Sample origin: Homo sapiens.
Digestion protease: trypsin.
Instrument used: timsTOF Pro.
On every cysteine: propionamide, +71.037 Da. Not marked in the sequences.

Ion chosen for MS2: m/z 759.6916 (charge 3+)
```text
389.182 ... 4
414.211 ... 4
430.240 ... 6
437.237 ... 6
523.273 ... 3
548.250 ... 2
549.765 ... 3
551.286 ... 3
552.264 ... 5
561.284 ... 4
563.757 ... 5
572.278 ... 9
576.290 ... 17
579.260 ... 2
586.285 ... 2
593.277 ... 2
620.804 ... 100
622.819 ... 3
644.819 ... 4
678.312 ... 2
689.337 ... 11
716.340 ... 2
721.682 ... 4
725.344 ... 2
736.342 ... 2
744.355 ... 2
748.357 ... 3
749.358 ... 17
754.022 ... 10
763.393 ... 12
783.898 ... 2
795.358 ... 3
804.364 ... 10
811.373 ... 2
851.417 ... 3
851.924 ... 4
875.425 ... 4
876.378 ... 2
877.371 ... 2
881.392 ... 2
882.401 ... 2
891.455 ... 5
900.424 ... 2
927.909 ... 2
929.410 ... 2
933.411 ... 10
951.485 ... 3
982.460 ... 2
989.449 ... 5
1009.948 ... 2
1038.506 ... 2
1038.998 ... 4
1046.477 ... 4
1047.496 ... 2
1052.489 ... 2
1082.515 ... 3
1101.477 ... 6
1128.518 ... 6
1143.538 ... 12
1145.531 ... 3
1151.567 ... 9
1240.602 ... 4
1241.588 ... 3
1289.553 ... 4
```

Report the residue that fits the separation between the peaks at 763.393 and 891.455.
The gap amounts to 128.062; the matching residue is glutamine (Q) at residue mass 128.059.

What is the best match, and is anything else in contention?
NSCSLHYIHPYQPNEYLK
ID confidence: almost certain, 99%

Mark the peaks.
389.182 is internal PYQ, 414.211 is internal LHY, 563.757 is b9^2, 576.290 is y9^2, 644.819 is y10^2, 721.682 is y17^3, 754.022 is precursor-NH3^3, 763.393 is y6, 851.417 is y13^2, 851.924 is y13^2 M+1, 876.378 is b7, 891.455 is y7, 927.909 is b15^2, 951.485 is y15^2, 989.449 is b8, 1038.506 is y16^2, 1038.998 is y16^2 M+1, 1151.567 is y9
Another precursor seems to contribute: YDPPLEDGAMPSAR, 2+, precursor 759.86. Ions: 430.240 is y4, 561.284 is y5, 586.285 is b5, 689.337 is y7, 804.364 is y8, 933.411 is y9, 1143.538 is y11, 1240.602 is y12